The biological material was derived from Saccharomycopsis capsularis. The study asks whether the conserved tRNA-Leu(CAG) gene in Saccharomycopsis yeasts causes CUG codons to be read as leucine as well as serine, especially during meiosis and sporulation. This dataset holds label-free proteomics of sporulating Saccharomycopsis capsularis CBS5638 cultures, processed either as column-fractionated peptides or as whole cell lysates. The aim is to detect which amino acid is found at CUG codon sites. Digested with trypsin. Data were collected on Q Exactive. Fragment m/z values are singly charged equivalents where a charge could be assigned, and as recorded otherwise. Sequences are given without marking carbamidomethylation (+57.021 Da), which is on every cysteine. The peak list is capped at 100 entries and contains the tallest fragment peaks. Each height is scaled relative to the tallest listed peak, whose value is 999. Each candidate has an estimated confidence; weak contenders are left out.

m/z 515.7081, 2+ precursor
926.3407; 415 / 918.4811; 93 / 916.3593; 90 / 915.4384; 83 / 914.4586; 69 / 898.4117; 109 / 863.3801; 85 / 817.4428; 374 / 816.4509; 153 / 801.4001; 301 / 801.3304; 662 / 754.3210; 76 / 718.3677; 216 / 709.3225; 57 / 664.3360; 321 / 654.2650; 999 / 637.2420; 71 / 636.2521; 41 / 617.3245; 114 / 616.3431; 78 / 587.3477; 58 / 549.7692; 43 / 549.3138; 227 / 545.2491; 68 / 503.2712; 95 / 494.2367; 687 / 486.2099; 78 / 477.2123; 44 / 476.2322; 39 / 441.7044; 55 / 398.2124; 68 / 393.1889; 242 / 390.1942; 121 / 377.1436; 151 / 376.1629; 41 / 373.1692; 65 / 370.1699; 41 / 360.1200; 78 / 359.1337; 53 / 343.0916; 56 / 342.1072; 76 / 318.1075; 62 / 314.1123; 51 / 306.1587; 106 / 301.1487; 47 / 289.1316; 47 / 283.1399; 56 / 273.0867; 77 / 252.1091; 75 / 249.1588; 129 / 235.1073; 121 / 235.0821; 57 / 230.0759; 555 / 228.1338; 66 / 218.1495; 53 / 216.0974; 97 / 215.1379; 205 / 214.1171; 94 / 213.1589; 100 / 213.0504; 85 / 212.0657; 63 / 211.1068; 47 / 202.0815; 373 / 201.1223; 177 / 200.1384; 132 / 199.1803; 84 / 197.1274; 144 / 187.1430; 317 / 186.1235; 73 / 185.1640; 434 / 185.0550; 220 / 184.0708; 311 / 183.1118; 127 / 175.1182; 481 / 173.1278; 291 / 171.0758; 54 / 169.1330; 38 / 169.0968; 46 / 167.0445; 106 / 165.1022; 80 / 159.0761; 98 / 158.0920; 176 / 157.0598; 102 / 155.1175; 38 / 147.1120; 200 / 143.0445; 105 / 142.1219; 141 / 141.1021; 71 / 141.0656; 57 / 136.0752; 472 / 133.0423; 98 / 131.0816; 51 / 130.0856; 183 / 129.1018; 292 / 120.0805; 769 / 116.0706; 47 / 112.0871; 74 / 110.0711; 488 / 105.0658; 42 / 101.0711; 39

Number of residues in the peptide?
8 residues in total.

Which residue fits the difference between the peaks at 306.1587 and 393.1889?
The residue matching the gap of 87.0302 is serine (S), residue mass 87.0320.

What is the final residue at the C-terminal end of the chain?
Arginine, written R.

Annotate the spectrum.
{"y1 +R": 175.1182, "y2 +M": 306.1587, "y3 +S": 393.1889, "y4 +T": 494.2367, "y5 +C": 654.2650, "y6 +F": 801.3304, "y7 +D": 916.3593, "b2 +ND": 230.0759, "b3 +F": 377.1436, "y1-NH3": 158.0920, "y2-NH3": 289.1316, "y3-NH3": 376.1629, "y4-NH3": 477.2123, "y5-H2O": 636.2521, "y5-NH3": 637.2420, "b2-H2O": 212.0657, "b2-NH3": 213.0504, "b3-H2O": 359.1337, "b3-NH3": 360.1200, "a2": 202.0815, "immonium R-NH3": 112.0871, "immonium F": 120.0805, "immonium C(cam)": 133.0423}

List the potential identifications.
NDFCTSMR, firm

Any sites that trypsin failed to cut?
No site was missed.

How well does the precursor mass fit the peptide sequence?
Taking 515.7077 as the calculated m/z, the error equals +0.8 ppm.

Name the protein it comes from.
Malic enzyme (DASC09_046180, A0AAV5QQU4, Saccharomycopsis crataegensis), residues 87 to 94.

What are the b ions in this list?
b2 and b3.